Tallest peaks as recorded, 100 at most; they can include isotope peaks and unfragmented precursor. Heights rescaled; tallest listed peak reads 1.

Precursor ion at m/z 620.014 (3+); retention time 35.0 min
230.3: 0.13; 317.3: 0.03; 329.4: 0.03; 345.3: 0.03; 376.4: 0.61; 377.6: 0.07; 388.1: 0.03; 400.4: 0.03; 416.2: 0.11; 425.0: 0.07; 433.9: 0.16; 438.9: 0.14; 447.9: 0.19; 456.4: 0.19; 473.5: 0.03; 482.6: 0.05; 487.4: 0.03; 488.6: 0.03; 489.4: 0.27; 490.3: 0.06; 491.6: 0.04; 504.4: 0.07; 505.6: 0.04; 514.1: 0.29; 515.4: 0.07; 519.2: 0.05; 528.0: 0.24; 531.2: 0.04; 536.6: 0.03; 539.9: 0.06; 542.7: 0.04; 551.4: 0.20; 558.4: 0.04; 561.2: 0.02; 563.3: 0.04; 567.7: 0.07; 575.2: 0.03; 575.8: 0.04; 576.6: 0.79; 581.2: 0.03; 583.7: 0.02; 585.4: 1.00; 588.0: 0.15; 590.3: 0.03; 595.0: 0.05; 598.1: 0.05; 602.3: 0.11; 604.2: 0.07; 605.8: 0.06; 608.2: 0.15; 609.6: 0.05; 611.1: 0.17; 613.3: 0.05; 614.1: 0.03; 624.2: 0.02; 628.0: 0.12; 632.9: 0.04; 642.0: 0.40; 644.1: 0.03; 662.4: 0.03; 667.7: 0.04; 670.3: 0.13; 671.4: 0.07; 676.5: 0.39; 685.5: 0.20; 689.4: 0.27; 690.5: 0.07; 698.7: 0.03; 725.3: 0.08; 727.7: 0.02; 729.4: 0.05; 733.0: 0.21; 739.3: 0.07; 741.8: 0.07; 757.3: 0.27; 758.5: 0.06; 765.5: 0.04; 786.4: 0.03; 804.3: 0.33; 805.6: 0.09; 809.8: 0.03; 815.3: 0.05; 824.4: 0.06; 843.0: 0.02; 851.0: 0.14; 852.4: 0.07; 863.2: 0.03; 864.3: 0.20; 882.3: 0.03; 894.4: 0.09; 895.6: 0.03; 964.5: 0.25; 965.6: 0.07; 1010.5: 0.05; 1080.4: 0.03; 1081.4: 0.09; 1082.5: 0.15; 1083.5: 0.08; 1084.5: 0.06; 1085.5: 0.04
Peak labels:
376.4 → y1+ +K(tmt)
489.4 → y2+ +L
689.4 → y4+ +LS
804.3 → y5+ +D
964.5 → y6+ +C(cam)
551.4 → y7++ +H
416.2 → y9+++ +GS
514.1 → b3+ +(tmt)-VAN
613.3 → b4+ +V
670.3 → b5+ +G
757.3 → b6+ +S
894.4 → b7+ +H
447.9 → b7++
528.0 → b8++ +C(cam)
585.4 → b9++ +D
642.0 → b10++ +L
685.5 → b11++ +S
438.9 → b7-H2O++
676.5 → b11-H2O++
733.0 → b12-H2O++
490.3 → y2+ iso1
690.5 → y4+ iso1
758.5 → b6+ iso1
895.6 → b7+ iso1
965.6 → y6+ iso1
Shortlist:
  (tmt)-VANVGSHC(cam)DLSLK(tmt): secure
Mods: a TMT 6/10/11-plex tag on the N-terminus, carbamidomethylation on C8 and a TMT 6/10/11-plex tag on K13
Formula: C74[13C]8H138N20[15N]2O24S
Calculated monoisotopic mass: 1857.0184 Da
Explained intensity: 53%
Bond coverage: 10 of 12
Organism: Homo sapiens
Specificity: one end was not made by the enzyme

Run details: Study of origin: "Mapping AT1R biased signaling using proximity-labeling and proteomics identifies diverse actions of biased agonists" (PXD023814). Origin (species): Homo sapiens. Experimental condition: material: cells (streptavidin-enriched proximity-labeled proteins); genotype: doxycycline-inducible AT1R-APEX overexpression; extract: biotin-streptavidin enrichment; method: TMT multiplexed labeling, Orbitrap. The digesting enzyme was trypsin. The peptide ions were fragmented by CID. Fragment tolerance: 0.5 m/z.